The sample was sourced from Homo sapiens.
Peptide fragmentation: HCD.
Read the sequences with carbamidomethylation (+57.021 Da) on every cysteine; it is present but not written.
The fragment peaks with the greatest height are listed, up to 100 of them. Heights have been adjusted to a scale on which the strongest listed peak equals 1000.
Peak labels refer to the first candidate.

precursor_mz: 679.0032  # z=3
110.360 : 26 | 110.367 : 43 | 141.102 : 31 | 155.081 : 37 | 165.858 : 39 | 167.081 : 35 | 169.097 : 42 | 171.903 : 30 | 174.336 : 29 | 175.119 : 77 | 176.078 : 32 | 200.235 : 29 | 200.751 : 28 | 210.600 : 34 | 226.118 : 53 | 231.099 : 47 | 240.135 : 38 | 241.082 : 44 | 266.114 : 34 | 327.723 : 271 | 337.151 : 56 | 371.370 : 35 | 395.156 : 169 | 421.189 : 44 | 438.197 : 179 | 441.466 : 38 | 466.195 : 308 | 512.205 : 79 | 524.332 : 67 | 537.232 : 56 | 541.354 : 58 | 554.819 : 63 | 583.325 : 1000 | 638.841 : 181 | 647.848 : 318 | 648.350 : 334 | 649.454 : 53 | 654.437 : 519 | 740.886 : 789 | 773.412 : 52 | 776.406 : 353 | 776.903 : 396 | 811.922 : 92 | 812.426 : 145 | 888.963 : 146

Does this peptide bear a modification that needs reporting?
No, nothing to report.

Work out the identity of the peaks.
m/z 541.354: y4
m/z 654.437: y5
m/z 327.723: y5++
m/z 554.819: y9++
m/z 583.325: y10++
m/z 647.848: y11++
m/z 740.886: y12++
m/z 776.406: y13++
m/z 811.922: y14++
m/z 888.963: y16++
m/z 524.332: y4-NH3
m/z 638.841: y11-H2O++
m/z 241.082: b2-H2O
m/z 395.156: b4-H2O
m/z 466.195: b5-H2O
m/z 537.232: b6-H2O
m/z 231.099: a2
m/z 141.102: internal PA-CO
m/z 155.081: internal GP
m/z 169.097: internal PA
m/z 226.118: internal GPA
m/z 240.135: internal PAA
m/z 648.350: y11++ M+1
m/z 776.903: y13++ M+1
m/z 812.426: y14++ M+1

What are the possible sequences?
- EEGPAAWEGPNQDLPRRL - 99%